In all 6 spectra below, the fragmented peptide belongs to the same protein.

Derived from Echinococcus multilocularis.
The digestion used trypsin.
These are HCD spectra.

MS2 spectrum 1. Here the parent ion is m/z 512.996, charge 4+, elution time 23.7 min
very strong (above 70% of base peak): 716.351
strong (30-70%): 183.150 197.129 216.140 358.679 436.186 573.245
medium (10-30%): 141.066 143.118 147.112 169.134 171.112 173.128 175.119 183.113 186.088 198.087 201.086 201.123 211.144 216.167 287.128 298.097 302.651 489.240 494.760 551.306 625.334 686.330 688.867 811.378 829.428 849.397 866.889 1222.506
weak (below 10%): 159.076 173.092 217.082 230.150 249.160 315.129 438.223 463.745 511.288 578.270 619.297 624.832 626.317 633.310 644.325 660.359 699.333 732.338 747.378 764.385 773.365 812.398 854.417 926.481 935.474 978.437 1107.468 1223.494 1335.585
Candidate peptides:
1. IGGAEGTKLDEEYIHC(+57.02)EK: 99%
Annotation: 143.118 a2 | 147.112 y1 | 171.112 b2 | 186.088 internal-GGA | 287.128 y4(2+) | 315.129 internal-GGAE | 436.186 y3 | 573.245 y4 | 686.330 y5 | 732.338 y11(2+) | 811.378 y13(2+) | 849.397 y6 | 866.889 y14-H2O(2+) | 978.437 y7 | 1107.468 y8 | 1222.506 y9 | 1335.585 y10

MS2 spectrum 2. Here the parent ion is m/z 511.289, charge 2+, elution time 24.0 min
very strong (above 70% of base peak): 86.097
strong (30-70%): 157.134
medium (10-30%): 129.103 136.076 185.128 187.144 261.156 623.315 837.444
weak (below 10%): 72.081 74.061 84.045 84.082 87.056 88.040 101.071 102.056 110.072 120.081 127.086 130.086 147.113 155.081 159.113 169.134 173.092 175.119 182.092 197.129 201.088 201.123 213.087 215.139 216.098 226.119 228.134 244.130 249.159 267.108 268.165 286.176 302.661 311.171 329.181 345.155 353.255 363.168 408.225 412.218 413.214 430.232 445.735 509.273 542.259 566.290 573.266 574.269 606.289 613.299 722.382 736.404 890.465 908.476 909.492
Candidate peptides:
1. LATLNTFNK: 99%
Annotation: 74.061 imm T | 84.082 imm K-NH3 | 86.097 imm L/I | 87.056 imm N | 120.081 imm F | 129.103 y1-H2O | 130.086 y1-NH3 | 147.113 y1 | 155.081 internal-AT-H2O | 157.134 a2 | 173.092 internal-AT | 185.128 b2 | 187.144 internal-TL-CO | 197.129 internal-TL-H2O | 215.139 internal-TL | 216.098 internal-NT | 228.134 internal-LN | 244.130 y2-NH3 | 261.156 y2 | 268.165 b3-H2O | 286.176 b3 | 311.171 internal-TLN-H2O | 329.181 internal-TLN | 345.155 internal-NTF-H2O | 363.168 internal-NTF | 408.225 y3 | 430.232 internal-TLNT | 445.735 y8-H2O(2+) | 509.273 y4 | 606.289 y5-NH3 | 623.315 y5 | 736.404 y6 | 837.444 y7 | 890.465 y8-H2O | 908.476 y8

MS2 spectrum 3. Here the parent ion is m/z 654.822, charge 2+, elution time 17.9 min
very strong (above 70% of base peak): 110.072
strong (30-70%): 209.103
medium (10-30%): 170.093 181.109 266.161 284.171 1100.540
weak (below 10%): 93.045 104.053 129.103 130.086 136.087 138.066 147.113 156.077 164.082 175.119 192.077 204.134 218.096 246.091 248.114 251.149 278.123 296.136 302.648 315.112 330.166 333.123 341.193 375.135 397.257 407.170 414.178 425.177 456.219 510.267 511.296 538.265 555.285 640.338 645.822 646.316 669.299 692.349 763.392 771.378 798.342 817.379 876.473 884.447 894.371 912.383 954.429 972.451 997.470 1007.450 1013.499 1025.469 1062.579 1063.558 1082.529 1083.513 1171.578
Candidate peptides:
1. HASEIMENLHK: 99%
Annotation: 104.053 imm M | 110.072 imm H | 129.103 y1-H2O | 130.086 y1-NH3 | 147.113 y1 | 181.109 a2 | 209.103 b2 | 251.149 internal-LH | 266.161 y2-H2O | 278.123 b3-H2O | 284.171 y2 | 296.136 b3 | 330.166 internal-SEI | 375.135 internal-MEN | 397.257 y3 | 407.170 b4-H2O | 425.177 b4 | 510.267 a5 | 511.296 y4 | 538.265 b5 | 640.338 y5 | 645.822 prec-H2O(2+) | 646.316 prec-NH3(2+) | 669.299 b6 | 771.378 y6 | 798.342 b7 | 894.371 b8-H2O | 912.383 b8 | 997.470 a9 | 1007.450 b9-H2O | 1013.499 y8 | 1025.469 b9 | 1082.529 y9-H2O | 1083.513 y9-NH3 | 1100.540 y9 | 1171.578 y10

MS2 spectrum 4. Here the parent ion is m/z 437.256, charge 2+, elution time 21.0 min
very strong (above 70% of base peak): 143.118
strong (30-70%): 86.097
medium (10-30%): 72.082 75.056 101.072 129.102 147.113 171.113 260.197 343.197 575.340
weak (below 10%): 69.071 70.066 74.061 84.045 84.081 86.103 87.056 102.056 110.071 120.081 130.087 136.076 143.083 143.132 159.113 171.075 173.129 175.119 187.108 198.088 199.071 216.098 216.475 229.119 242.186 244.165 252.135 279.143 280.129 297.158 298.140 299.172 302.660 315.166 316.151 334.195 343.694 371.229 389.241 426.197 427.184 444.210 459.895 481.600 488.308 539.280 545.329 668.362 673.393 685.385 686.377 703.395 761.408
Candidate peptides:
1. GIQSVELK: 99%
Annotation: 72.082 imm V | 84.045 imm E-H2O | 84.081 imm K-NH3 | 86.097 imm L/I | 101.072 imm Q | 102.056 imm E | 129.102 y1-H2O | 130.087 y1-NH3 | 143.118 a2 | 147.113 y1 | 159.113 internal-SV-CO | 171.113 b2 | 187.108 internal-SV | 198.088 internal-QS-H2O | 216.098 internal-QS | 229.119 internal-VE | 242.186 y2-H2O | 260.197 y2 | 297.158 internal-QSV-H2O | 298.140 internal-SVE-H2O | 299.172 b3 | 315.166 internal-QSV | 316.151 internal-SVE | 343.197 y6-H2O(2+) | 371.229 y3-H2O | 389.241 y3 | 444.210 internal-QSVE | 488.308 y4 | 575.340 y5 | 685.385 y6-H2O | 686.377 y6-NH3 | 703.395 y6

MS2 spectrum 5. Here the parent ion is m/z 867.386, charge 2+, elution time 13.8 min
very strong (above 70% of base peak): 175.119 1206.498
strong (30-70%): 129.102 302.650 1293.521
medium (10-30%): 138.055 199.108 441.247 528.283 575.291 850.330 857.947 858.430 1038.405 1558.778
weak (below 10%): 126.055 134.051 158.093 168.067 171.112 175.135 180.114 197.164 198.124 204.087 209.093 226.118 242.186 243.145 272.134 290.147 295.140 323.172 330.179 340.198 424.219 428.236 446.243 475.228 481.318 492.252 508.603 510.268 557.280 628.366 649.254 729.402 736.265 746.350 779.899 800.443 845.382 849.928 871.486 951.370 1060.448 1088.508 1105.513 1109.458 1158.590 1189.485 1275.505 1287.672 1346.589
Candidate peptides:
1. TPNKSPASTGGSGPC(+57.02)C(+57.02)R: 99%
Annotation: 158.093 y1-NH3 | 171.112 a2 | 175.119 y1 | 199.108 b2 | 243.145 internal-NK | 295.140 b3-H2O | 330.179 internal-NKS | 340.198 internal-PNK | 424.219 b4-NH3 | 441.247 b4 | 510.268 b5-H2O | 528.283 b5 | 649.254 y5 | 850.330 y8 | 951.370 y9 | 1038.405 y10 | 1109.458 y11 | 1189.485 y12-NH3 | 1206.498 y12 | 1275.505 y13-H2O | 1293.521 y13

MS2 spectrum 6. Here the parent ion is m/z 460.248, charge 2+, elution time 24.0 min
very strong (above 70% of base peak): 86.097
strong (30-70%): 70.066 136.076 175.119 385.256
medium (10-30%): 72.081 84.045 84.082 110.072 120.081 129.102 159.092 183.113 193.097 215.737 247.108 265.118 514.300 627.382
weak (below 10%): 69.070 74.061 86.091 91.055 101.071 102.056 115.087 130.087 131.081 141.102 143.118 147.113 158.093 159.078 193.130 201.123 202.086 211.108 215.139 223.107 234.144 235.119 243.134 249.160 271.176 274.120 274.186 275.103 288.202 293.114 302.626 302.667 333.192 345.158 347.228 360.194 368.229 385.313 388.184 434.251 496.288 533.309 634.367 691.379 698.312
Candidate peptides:
1. EYIEPLR: 99%
Annotation: 70.066 imm P | 84.045 imm E-H2O | 86.097 imm L/I | 102.056 a1 | 136.076 imm Y | 158.093 y1-NH3 | 175.119 y1 | 215.139 internal-IE-CO | 243.134 internal-IE | 265.118 a2 | 271.176 y2-NH3 | 275.103 b2-H2O | 288.202 y2 | 293.114 b2 | 368.229 y3-NH3 | 385.256 y3 | 388.184 b3-H2O | 496.288 y4-H2O | 514.300 y4 | 627.382 y5

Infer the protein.
Sh3 containing grb2 protein 3 (EmuJ_000903800, A0A068YDL5).

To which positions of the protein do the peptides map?
IGGAEGTKLDEEYIHCEK (21-38), LATLNTFNK (68-76), EYIEPLR (138-144), GIQSVELK (145-152), HASEIMENLHK (238-248), TPNKSPASTGGSGPCCR (292-308).

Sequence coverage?
Coverage: 70 of 422 residues, 17%.